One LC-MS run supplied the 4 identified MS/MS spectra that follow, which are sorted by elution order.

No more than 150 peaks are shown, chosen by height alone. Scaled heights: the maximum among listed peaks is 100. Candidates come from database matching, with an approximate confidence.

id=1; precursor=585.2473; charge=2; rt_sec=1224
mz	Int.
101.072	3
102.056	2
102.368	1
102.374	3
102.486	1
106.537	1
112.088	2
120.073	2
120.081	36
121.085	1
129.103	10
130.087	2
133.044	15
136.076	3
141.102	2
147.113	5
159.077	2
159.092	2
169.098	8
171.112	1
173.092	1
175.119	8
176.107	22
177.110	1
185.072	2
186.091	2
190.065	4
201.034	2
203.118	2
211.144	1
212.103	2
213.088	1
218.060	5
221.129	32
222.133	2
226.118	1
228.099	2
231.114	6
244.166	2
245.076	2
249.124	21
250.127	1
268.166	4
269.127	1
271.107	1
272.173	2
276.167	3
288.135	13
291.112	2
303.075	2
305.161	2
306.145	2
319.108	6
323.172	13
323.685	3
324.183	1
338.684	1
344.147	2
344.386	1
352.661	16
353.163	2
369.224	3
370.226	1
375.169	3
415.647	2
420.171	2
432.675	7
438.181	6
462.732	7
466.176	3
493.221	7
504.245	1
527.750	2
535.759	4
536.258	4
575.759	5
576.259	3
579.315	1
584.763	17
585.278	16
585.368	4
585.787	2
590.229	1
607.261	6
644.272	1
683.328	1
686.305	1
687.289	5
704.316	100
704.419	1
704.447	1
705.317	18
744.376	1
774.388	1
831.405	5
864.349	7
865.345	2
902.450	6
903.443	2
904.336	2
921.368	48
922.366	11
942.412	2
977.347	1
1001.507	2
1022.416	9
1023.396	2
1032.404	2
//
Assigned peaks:
112.088 Imm-R-NH3
120.081 Imm-F
121.085 Imm-F iso1
133.044 Imm-C(cam)
159.077 internal TG
175.119 y1
190.065 internal GC(+57.02)-CO
212.103 internal PN
218.060 internal GC(+57.02)
221.129 a2
222.133 a2 iso1
231.114 b2-H2O
249.124 b2
250.127 b2 iso1
269.127 internal PNG
276.167 y2
288.135 b3-H2O
306.145 b3
319.108 internal TGC(+57.02)
344.147 y6-NH3²⁺
352.661 y6²⁺
353.163 y6²⁺ iso1
432.675 y7²⁺
438.181 a4
466.176 b4
493.221 y4
607.261 y5
686.305 y6-H2O
687.289 y6-NH3
704.316 y6
705.317 y6 iso1
864.349 y7
865.345 y7 iso1
904.336 y8-NH3
921.368 y8
922.366 y8 iso1
1022.416 y9
Possible identities:
1. FTGC(+57.02)PNGC(+57.02)TR (prob. 0.99)

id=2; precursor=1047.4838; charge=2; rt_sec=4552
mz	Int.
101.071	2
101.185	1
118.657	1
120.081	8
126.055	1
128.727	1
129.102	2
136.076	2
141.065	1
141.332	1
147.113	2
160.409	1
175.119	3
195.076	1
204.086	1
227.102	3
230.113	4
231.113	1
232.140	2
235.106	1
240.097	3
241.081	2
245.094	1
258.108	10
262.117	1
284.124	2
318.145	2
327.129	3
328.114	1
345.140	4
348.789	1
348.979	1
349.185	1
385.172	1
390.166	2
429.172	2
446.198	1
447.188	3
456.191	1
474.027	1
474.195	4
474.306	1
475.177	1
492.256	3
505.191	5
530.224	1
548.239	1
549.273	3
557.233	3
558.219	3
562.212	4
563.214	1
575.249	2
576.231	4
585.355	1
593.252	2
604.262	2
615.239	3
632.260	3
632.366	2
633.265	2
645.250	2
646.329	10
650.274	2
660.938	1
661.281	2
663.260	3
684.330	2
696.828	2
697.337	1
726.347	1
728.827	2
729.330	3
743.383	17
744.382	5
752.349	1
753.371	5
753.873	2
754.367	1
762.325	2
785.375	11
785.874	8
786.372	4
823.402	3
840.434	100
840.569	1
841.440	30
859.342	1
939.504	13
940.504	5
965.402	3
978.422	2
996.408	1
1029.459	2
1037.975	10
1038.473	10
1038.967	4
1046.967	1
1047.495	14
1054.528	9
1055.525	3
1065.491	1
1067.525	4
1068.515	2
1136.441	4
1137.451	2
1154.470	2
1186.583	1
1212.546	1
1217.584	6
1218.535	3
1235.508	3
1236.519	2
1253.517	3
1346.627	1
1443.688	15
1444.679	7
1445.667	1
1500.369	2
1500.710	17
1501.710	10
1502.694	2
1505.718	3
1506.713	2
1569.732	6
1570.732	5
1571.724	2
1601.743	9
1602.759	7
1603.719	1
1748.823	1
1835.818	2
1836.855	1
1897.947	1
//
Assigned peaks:
101.071 a1
120.081 Imm-F
136.076 Imm-Y
175.119 y1
227.102 internal PE
230.113 a2
232.140 y2
235.106 internal SF
240.097 b2-H2O
241.081 b2-NH3
258.108 b2
284.124 internal GPE
318.145 internal GPY
327.129 b3-H2O
328.114 b3-NH3
345.140 b3
349.185 internal PPPG
385.172 internal TGPE
390.166 internal PEY
447.188 internal GPEY
474.195 b4-H2O
475.177 b4-NH3
492.256 y4
505.191 internal PEYD
549.273 y5
575.249 b5-H2O
576.231 b5-NH3
593.252 b5
604.262 internal PEYDV
632.260 b6-H2O
633.265 b6-H2O iso1
646.329 y6
650.274 b6
726.347 y7-NH3
743.383 y7
744.382 y7 iso1
823.402 y8-NH3
840.434 y8
841.440 y8 iso1
859.342 b8-NH3
939.504 y9
940.504 y9 iso1
1037.975 parent-H2O²⁺
1038.473 parent-H2O²⁺ iso1
1038.967 parent-H2O²⁺ iso2
1054.528 y10
1055.525 y10 iso1
1136.441 b10-H2O
1137.451 b10-H2O iso1
1154.470 b10
1217.584 y11
1235.508 b11-H2O
1236.519 b11-H2O iso1
1253.517 b11
1346.627 y12
1443.688 y13
1444.679 y13 iso1
1500.710 y14
1501.710 y14 iso1
1601.743 y15
1602.759 y15 iso1
1748.823 y16
Possible identities:
1. QESFTGPEYDVPPPGPYGR picked at isotope +1 (prob. 0.99)

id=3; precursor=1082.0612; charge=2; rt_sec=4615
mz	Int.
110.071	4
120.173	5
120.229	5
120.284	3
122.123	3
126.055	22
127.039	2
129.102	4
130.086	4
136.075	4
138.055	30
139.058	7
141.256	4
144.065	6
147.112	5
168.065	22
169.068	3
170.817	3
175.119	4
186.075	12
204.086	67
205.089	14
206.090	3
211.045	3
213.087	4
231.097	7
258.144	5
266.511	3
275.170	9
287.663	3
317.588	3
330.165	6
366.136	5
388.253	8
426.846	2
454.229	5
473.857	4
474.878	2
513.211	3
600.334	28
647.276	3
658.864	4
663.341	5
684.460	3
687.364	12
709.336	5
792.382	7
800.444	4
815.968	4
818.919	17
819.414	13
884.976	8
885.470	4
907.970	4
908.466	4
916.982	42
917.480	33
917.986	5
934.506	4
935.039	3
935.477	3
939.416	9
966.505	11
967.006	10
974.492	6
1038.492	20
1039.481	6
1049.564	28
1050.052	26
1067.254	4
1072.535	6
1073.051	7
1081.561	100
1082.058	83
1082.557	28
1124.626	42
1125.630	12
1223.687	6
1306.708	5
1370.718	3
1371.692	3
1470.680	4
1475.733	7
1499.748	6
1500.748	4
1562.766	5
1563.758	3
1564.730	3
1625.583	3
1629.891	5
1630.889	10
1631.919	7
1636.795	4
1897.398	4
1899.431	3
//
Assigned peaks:
110.071 Imm-H
129.102 y1-H2O
130.086 y1-NH3
147.112 y1
213.087 b2-H2O
231.097 b2
258.144 y2-NH3
275.170 y2
330.165 b3
388.253 y3
454.229 internal PDLQ
513.211 internal VHEM(+15.99)
600.334 y5
663.341 b6
687.364 y6
792.382 b7
800.444 y7
818.919 y15²⁺
819.414 y15²⁺ iso1
884.976 y17-CH4SO²⁺
885.470 y17-CH4SO²⁺ iso1
907.970 y17-H2O²⁺
908.466 y17-H2O²⁺ iso1
916.982 y17²⁺
917.480 y17²⁺ iso1
917.986 y17²⁺ iso2
934.506 y18-CH4SO²⁺
935.477 b18-H2O²⁺
939.416 b8
966.505 y18²⁺
967.006 y18²⁺ iso1
974.492 b9-CH4SO
1038.492 b9
1072.535 parent-H2O²⁺
1073.051 parent-NH3²⁺
1081.561 parent²⁺
1082.058 parent²⁺ iso1
1082.557 parent²⁺ iso2
1124.626 y11
1125.630 y11 iso1
1223.687 y12
1370.718 y13
1475.733 b14
1499.748 y14
1500.748 y14 iso1
1562.766 b15
1563.758 b15 iso1
1636.795 y15
Possible identities:
1. TEVPVHEM(+15.99)VPGGLLSPDLQK picked at isotope +1 (prob. 0.99)

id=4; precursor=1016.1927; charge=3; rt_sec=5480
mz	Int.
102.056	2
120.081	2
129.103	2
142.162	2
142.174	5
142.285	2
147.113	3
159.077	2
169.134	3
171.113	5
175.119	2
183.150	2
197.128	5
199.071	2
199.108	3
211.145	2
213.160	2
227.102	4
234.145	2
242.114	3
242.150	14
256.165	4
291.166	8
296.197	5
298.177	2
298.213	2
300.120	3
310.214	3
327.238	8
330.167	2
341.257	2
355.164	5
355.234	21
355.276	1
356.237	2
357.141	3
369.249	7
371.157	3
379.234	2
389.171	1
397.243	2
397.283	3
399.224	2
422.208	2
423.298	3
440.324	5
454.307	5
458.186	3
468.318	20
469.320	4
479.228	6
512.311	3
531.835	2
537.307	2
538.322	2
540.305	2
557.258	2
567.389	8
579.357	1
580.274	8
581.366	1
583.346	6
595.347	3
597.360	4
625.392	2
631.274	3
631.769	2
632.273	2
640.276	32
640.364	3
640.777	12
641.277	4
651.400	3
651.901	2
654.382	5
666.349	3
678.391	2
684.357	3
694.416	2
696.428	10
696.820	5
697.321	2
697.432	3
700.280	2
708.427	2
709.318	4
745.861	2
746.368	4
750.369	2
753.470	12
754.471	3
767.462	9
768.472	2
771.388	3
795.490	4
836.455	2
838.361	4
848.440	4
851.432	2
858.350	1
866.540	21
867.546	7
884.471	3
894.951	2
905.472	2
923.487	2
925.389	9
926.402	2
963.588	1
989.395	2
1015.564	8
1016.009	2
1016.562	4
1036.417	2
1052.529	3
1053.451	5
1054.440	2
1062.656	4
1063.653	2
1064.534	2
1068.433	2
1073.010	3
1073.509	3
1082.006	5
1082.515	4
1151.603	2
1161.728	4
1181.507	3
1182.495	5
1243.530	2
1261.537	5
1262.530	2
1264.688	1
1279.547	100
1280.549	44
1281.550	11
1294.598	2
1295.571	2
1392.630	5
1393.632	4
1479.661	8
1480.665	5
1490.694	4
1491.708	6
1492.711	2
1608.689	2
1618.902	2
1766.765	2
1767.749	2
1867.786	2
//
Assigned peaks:
102.056 Imm-E
129.103 y1-H2O
147.113 y1
159.077 internal TG
171.113 b2
183.150 internal LP-CO
199.108 internal PE-CO
211.145 internal LP
213.160 internal IV
227.102 internal PE
234.145 y2
242.150 b3
256.165 internal AAL
291.166 y3
298.177 internal SLP
298.213 internal ALI
327.238 a4
330.167 internal ESL
355.164 y7²⁺
355.234 b4
356.237 b4 iso1
369.249 internal AALI
397.283 internal ALIV
399.224 internal IVEG
422.208 y4
440.324 a5
468.318 b5
469.320 b5 iso1
479.228 y5
567.389 b6
580.274 y6
631.274 y12-H2O²⁺
640.276 y12²⁺
640.777 y12²⁺ iso1
641.277 y12²⁺ iso2
696.428 b7
696.820 y13²⁺
697.321 y13²⁺ iso1
697.432 b7 iso1
700.280 internal PEQSEE
709.318 y7
838.361 y8
866.540 b9
867.546 b9 iso1
925.389 y9
1036.417 y10-NH3
1053.451 y10
1182.495 y11
1261.537 y12-H2O
1262.530 y12-H2O iso1
1279.547 y12
1280.549 y12 iso1
1281.550 y12 iso2
1392.630 y13
1393.632 y13 iso1
1479.661 y14
1480.665 y14 iso1
1766.765 y17
Possible identities:
1. VAALIVEGLP(+15.99)VVTGTESLPEQSEETGMGSK picked at isotope +2 (prob. 0.90)

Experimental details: This sample is of Marchantia polymorpha origin. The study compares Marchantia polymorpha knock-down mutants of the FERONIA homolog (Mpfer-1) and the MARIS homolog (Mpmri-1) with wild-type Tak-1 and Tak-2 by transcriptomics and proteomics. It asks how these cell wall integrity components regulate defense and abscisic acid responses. Conditions of this sample: run type: fraction series; material: thallus with rhizoids; pooled conditions: Tak-1, Tak-2, Mpfer-1, Mpmri-1; extract: strong cation exchange fractionation; fraction: SCX fraction 5. The proteins were cleaved with trypsin. Acquired on Q Exactive Plus with HCD.